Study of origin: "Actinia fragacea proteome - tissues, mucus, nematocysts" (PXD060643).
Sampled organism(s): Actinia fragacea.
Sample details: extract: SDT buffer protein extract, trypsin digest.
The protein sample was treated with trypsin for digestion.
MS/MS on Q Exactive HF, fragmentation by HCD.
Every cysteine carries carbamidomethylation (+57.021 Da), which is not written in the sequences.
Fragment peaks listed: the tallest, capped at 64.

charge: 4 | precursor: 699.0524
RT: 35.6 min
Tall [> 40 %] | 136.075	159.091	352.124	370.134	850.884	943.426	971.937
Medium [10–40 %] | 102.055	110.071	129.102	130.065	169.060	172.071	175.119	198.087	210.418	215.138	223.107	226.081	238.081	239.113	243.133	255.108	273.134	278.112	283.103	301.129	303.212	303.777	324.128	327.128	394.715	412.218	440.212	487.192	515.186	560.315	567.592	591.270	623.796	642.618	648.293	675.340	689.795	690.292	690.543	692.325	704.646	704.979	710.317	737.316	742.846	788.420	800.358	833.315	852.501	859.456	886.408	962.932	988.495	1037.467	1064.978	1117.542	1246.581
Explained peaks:
175.119  y1
303.212  y2
560.315  y4
675.340  y5
788.420  y6
394.715  y6 2+
859.456  y7
988.495  y8
1117.542  y9
1246.581  y10
623.796  y10 2+
692.325  y11 2+
742.846  y12 2+
800.358  y13 2+
850.884  y14 2+
567.592  y14 3+
886.408  y15 2+
591.270  y15 3+
943.426  y16 2+
971.937  y17 2+
648.293  y17 3+
1064.978  y18 2+
710.317  y18 3+
962.932  y17-H2O 2+
169.060  b2-H2O
226.081  b3-H2O
283.103  b4-H2O
370.134  b5-H2O
833.315  b8-H2O
102.055  a1
172.071  internal GN
239.113  internal TH
273.134  internal NW-CO
278.112  internal YN
301.129  internal NW
110.071  imm(H)
136.075  imm(Y)
159.091  imm(W)
Best candidate: EGGGSYNWGNATDTHEEEALDQEKR, probability 99%
PTMs: none | Molecular formula: C115H169N35O47 | Calculated mass: 2792.1910 Da | Mass error: -3.8 ppm | Cleavages seen: 17 of 24 | From protein: Plasminogen activator inhibitor 1 RNA-binding protein-like isoform X1 (LOC116301688, A0A6P8IIE3) | Neutral mass: 2792.180 Da